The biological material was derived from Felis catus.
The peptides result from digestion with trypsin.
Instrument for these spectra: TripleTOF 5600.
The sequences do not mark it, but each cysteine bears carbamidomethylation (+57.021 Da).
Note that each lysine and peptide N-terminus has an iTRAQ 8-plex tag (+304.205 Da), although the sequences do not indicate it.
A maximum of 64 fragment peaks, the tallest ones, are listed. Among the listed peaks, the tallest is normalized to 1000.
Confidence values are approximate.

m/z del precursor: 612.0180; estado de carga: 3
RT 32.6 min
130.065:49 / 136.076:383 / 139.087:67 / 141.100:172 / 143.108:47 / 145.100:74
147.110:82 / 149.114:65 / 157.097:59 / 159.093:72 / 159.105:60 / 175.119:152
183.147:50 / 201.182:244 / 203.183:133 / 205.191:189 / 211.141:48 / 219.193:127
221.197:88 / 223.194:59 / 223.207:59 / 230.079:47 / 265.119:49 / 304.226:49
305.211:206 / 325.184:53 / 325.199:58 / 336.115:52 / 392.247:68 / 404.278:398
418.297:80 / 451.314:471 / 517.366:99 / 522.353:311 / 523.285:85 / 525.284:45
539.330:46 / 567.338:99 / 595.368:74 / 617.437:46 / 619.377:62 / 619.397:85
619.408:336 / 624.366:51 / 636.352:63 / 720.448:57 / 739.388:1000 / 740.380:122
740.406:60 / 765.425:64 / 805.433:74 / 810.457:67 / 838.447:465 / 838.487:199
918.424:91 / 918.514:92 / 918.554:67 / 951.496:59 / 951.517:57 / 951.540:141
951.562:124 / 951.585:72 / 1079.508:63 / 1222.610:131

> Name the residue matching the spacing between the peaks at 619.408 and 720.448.
For a gap of 101.040, the match is threonine (T), with residue mass 101.048.

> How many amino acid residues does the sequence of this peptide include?
11 residues long.

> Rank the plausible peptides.
VYGDVIYTPAK
ID confidence: high

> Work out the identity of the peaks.
136.076: Y immonium, 265.119: YT internal, 305.211: whole tag, 336.115: YGD internal, 404.278: b1, 451.314: y1, 522.353: y2, 539.330: y7-H2O^2, 567.338: b2, 619.408: y3, 624.366: b3, 720.448: y4, 739.388: b4, 810.457: a5, 838.447: b5, 951.540: b6